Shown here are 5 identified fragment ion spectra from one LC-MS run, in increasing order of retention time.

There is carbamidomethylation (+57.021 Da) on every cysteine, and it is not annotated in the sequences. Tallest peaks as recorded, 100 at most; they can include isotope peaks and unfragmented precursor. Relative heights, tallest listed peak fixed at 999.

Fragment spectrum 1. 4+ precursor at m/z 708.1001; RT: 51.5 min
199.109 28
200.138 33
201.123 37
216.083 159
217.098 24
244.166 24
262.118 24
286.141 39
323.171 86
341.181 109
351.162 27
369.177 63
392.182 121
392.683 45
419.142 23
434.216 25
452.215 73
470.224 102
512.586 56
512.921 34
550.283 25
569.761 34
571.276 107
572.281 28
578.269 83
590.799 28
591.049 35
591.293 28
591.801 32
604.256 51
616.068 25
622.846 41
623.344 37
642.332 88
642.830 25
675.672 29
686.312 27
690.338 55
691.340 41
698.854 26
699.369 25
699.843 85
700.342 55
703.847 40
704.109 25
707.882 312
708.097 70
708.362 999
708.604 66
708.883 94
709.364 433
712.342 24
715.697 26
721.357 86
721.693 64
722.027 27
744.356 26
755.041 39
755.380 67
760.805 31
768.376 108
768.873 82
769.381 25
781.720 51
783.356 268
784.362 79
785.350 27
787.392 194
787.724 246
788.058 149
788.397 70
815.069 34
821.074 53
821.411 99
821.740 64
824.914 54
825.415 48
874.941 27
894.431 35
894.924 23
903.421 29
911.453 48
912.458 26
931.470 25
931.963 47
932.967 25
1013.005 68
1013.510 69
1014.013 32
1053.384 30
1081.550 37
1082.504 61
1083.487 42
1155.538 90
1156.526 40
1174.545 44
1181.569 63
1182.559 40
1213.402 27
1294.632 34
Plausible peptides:
1. (-17.03)-QGTVTPTHYNVIHDTTGLKPDHMQR (0.99)
PTMs: cyclisation to pyroglutamate on the N-terminus
Error: +1.7 ppm
Explained intensity: 52%
Precursor neutral mass: 2828.371 Da
Order not shown by the fragments: Q1-V4, M23-R25
Annotation: {"199.109": "int(TP)", "201.123": "int(TV)", "286.141": "y_4²⁺", "341.181": "a_4", "351.162": "b_4-H2O", "369.177": "b_4", "392.182": "y_6²⁺", "392.683": "y_6²⁺ 13C", "434.216": "y_3", "452.215": "b_5-H2O", "470.224": "b_5", "512.586": "y_13³⁺", "512.921": "y_13³⁺ 13C", "550.283": "y_14³⁺", "571.276": "y_4", "572.281": "y_4 13C", "591.801": "y_10²⁺", "642.332": "y_11²⁺", "642.830": "y_11²⁺ 13C", "675.672": "y_17³⁺", "686.312": "y_5", "699.843": "y_12²⁺", "700.342": "y_12²⁺ 13C", "703.847": "precursor-NH3⁴⁺", "708.097": "precursor⁴⁺", "712.342": "int(PTHYNV)", "721.357": "y_18³⁺", "721.693": "y_18³⁺ 13C", "722.027": "y_18³⁺ 13C2", "755.041": "y_19³⁺", "755.380": "y_19³⁺ 13C", "768.376": "y_13²⁺", "768.873": "y_13²⁺ 13C", "769.381": "y_13²⁺ 13C2", "783.356": "y_6", "784.362": "y_6 13C", "787.392": "y_20³⁺", "787.724": "y_20³⁺ 13C", "788.058": "y_20³⁺ 13C2", "788.397": "y_20³⁺ 13C3", "821.074": "y_21³⁺", "821.411": "y_21³⁺ 13C", "821.740": "y_21³⁺ 13C2", "824.914": "y_14²⁺", "825.415": "y_14²⁺ 13C", "894.431": "y_7-NH3", "903.421": "b_17²⁺", "911.453": "y_7", "912.458": "y_7 13C", "931.470": "y_16²⁺", "1013.005": "y_17²⁺", "1013.510": "y_17²⁺ 13C", "1014.013": "y_17²⁺ 13C2", "1081.550": "y_9", "1082.504": "b_10", "1181.569": "b_11", "1294.632": "b_12"}

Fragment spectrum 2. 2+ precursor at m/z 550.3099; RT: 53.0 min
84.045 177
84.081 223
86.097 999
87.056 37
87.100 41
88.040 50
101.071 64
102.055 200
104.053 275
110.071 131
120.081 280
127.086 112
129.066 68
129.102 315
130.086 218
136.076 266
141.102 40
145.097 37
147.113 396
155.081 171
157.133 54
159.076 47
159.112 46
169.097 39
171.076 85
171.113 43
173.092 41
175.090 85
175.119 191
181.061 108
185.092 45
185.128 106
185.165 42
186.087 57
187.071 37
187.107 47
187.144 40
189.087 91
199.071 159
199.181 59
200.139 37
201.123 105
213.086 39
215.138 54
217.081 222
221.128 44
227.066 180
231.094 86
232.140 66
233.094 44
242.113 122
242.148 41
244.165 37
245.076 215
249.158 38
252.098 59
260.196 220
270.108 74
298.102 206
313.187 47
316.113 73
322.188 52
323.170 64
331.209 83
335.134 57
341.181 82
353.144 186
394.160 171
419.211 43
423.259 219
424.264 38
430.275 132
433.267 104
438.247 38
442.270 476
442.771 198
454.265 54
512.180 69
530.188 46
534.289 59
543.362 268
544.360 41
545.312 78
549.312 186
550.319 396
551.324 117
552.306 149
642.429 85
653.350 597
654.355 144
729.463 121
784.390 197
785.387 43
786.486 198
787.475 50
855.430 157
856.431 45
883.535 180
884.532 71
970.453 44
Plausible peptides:
1. TDPGSVLVVGR (0.99)
PTMs: none
Error: +1.7 ppm
Explained intensity: 33%
Precursor neutral mass: 1098.605 Da
Order not shown by the fragments: T1-D2
Annotation: {"86.097": "imm L/I", "87.100": "imm L/I 13C", "88.040": "imm D", "175.119": "y_1", "189.087": "a_2", "199.071": "b_2-H2O", "217.081": "b_2", "232.140": "y_2", "242.113": "int(PGS)", "270.108": "int(DPG)", "331.209": "y_3", "341.181": "int(PGSV)", "353.144": "b_4-H2O", "430.275": "y_4", "433.267": "y_9-H2O²⁺", "442.270": "y_9²⁺", "442.771": "y_9²⁺ 13C", "454.265": "int(PGSVL)", "543.362": "y_5", "544.360": "y_5 13C", "642.429": "y_6", "729.463": "y_7", "786.486": "y_8", "883.535": "y_9", "884.532": "y_9 13C"}
Looks chimeric with: EDAMTEYLK/2 at m/z 550.25, with y_1 147.113, b_2 245.076, y_2 260.196, b_3 316.113, y_3 423.259, y_4 552.306, y_5 653.350, y_6 784.390, y_7 855.430, y_8 970.453

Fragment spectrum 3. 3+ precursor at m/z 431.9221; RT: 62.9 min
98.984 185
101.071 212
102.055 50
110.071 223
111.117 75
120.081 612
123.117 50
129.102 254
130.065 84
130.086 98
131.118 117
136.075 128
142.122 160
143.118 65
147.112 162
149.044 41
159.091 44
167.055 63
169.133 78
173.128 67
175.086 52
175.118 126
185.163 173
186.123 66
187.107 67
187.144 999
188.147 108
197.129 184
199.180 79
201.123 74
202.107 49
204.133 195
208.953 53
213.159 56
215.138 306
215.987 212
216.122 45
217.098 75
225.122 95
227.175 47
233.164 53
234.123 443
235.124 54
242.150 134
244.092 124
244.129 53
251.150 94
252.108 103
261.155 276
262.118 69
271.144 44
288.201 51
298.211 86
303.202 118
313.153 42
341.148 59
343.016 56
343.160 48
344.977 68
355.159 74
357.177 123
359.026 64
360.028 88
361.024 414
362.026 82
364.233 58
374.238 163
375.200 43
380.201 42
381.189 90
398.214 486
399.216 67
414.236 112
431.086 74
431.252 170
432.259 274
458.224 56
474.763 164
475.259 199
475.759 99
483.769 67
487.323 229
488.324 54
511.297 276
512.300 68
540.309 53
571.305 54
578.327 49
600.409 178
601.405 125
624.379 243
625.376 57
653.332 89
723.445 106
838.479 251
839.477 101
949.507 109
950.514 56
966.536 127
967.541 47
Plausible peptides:
1. ITLQDVIIHNK (0.99)
PTMs: none
Error: -0.6 ppm
Explained intensity: 45%
Precursor neutral mass: 1292.744 Da
Order not shown by the fragments: I1-T2
Annotation: {"101.071": "imm Q", "110.071": "imm H", "129.102": "y_1-H2O", "130.086": "y_1-NH3", "147.112": "y_1", "187.144": "a_2", "188.147": "a_2 13C", "197.129": "b_2-H2O", "215.138": "b_2", "244.129": "y_2-NH3", "261.155": "y_2", "343.160": "int(QDV)", "357.177": "int(LQD)", "364.233": "int(IIH)", "380.201": "y_3-H2O", "381.189": "y_3-NH3", "398.214": "y_3", "399.216": "y_3 13C", "458.224": "int(TLQD)", "474.763": "y_8-H2O²⁺", "475.259": "y_8-NH3²⁺", "475.759": "y_8-NH3²⁺ 13C", "483.769": "y_8²⁺", "511.297": "y_4", "512.300": "y_4 13C", "540.309": "y_9²⁺", "571.305": "b_5", "624.379": "y_5", "625.376": "y_5 13C", "723.445": "y_6", "838.479": "y_7", "839.477": "y_7 13C", "949.507": "y_8-NH3", "950.514": "y_8-NH3 13C", "966.536": "y_8", "967.541": "y_8 13C"}

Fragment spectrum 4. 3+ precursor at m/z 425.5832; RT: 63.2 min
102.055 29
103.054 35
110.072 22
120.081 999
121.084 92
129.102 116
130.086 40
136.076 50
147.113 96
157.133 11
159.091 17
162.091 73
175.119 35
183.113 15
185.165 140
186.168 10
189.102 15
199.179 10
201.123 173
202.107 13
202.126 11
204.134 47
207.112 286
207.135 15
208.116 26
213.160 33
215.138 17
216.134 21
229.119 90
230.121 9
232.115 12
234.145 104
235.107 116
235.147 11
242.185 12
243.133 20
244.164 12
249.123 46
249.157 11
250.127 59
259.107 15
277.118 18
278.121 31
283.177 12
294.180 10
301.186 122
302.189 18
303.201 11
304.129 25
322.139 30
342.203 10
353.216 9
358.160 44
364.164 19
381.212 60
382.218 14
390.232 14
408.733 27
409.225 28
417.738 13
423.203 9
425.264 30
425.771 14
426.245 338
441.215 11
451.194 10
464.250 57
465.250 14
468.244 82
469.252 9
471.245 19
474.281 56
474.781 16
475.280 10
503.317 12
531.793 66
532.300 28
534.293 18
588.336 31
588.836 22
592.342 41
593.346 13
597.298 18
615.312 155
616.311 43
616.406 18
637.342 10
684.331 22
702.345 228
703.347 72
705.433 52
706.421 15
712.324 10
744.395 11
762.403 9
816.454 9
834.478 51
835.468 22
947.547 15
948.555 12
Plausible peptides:
1. VLDLELKYPGK (0.99)
PTMs: none
Error: -0.3 ppm
Explained intensity: 27%
Precursor neutral mass: 1273.728 Da
Order not shown by the fragments: none
Annotation: {"102.055": "imm E", "129.102": "y_1-H2O", "130.086": "y_1-NH3", "136.076": "imm Y", "147.113": "y_1", "185.165": "a_2", "186.168": "a_2 13C", "204.134": "y_2", "213.160": "b_2", "283.177": "y_3-H2O", "301.186": "y_3", "302.189": "y_3 13C", "342.203": "int(LDL)", "353.216": "y_6²⁺", "358.160": "int(DLE)", "408.733": "y_7-H2O²⁺", "409.225": "y_7-NH3²⁺", "417.738": "y_7²⁺", "464.250": "y_4", "465.250": "y_4 13C", "471.245": "int(LDLE)", "474.281": "y_8²⁺", "474.781": "y_8²⁺ 13C", "475.280": "y_8²⁺ 13C2", "531.793": "y_9²⁺", "532.300": "y_9²⁺ 13C", "534.293": "int(ELKY)", "588.336": "y_10²⁺", "588.836": "y_10²⁺ 13C", "592.342": "y_5", "593.346": "y_5 13C", "705.433": "y_6", "816.454": "y_7-H2O", "834.478": "y_7", "947.547": "y_8", "948.555": "y_8 13C"}

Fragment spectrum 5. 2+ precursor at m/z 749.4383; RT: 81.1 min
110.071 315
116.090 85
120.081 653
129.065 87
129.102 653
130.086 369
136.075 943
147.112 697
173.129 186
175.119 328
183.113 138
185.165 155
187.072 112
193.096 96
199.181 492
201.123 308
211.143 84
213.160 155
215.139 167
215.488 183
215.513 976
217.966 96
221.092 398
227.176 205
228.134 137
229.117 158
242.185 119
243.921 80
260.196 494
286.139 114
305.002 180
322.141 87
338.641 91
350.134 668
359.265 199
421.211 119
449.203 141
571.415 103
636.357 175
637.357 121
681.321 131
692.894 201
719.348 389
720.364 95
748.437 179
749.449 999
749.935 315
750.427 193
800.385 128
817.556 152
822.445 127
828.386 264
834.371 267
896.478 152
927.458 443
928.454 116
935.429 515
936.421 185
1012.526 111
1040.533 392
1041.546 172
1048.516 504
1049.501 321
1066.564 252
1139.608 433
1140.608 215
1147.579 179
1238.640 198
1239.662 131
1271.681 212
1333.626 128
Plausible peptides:
1. LLDSDHFVIVVLK (0.99)
PTMs: none
Error: +1.2 ppm
Explained intensity: 37%
Precursor neutral mass: 1496.862 Da
Order not shown by the fragments: D3-H6
Annotation: {"110.071": "imm H", "120.081": "imm F", "129.102": "y_1-H2O", "130.086": "y_1-NH3", "147.112": "y_1", "199.181": "a_2", "227.176": "b_2", "242.185": "y_2-H2O", "260.196": "y_2", "359.265": "y_3", "571.415": "y_5", "636.357": "y_11²⁺", "681.321": "b_6", "692.894": "y_12²⁺", "817.556": "y_7", "828.386": "b_7", "927.458": "b_8", "928.454": "b_8 13C", "1040.533": "b_9", "1139.608": "b_10", "1140.608": "b_10 13C", "1271.681": "y_11"}

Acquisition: Digest: trypsin. Instrument: Q Exactive HF-X (fragmentation by HCD).